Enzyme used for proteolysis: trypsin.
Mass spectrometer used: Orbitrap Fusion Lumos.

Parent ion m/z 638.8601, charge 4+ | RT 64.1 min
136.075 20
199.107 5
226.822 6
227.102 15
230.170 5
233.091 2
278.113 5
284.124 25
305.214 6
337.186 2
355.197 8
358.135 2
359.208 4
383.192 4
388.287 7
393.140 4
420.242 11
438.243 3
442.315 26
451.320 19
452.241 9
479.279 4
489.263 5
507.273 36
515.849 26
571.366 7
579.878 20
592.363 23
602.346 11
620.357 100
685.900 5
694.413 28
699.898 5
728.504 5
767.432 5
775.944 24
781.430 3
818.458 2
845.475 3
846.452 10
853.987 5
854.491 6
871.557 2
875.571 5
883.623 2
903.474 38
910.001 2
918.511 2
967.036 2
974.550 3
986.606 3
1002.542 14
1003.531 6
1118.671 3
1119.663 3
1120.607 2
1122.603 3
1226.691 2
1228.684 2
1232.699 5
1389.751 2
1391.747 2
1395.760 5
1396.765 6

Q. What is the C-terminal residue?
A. Lysine, written K.

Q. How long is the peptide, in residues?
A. 14 amino acid residues.

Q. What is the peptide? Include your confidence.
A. [+304.2071]-DSLPEGVYNDQFK[+304.2071]K[+304.2071]
Estimated probability: 99%
Close rivals: n/a

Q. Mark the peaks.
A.
b3	620.357
b6	903.474
b2	507.273
y6++	694.413
y3++	515.849
y2++	442.315
internal-PEG	284.124
y7++	775.944
a3	592.363
imm(Y)	136.075
y4++	579.878
y1	451.320
internal-PE	227.102
b7	1002.542
b1	420.242
b3-H2O	602.346
b5	846.452
y4-NH3++	571.366
whole tag	305.214
y9++ isotope	854.491
internal-PE-CO	199.107
y6-NH3++	685.900
y9++	853.987
y7-NH3++	767.432
b2-H2O	489.263
internal-YN	278.113
internal-YND	393.140
a2	479.279
internal-PEGV	383.192
a7	974.550
y9-NH3++	845.475
y10++	918.511
y10-NH3++	910.001
a5	818.458
internal-NDQ	358.135
y11++	967.036
y2	883.623